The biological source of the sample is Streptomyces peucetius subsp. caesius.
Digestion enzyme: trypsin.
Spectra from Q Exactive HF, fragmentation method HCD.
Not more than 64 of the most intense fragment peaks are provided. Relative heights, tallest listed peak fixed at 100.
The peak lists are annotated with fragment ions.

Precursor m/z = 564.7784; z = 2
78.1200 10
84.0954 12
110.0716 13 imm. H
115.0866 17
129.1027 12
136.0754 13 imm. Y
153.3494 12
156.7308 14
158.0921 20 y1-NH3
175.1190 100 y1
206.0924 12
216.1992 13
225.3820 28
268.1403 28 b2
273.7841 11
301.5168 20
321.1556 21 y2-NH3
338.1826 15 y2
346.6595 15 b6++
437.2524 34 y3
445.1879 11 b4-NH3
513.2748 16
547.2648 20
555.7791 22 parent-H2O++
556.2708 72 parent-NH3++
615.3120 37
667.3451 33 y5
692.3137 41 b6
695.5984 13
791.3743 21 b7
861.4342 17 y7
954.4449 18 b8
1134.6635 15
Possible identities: {"(pyro)-QRGHTEVYR": 0.90}
PTMs: cyclisation to pyroglutamate on the N-terminus
Molecular formula: C48H73N17O15
Monoisotopic mass: 1127.5472 Da
Intensity explained: 65%
Backbone bonds with an ion: 5 of 8
Residues the ladder does not order: Q1-R2, G3-H4, T5-E6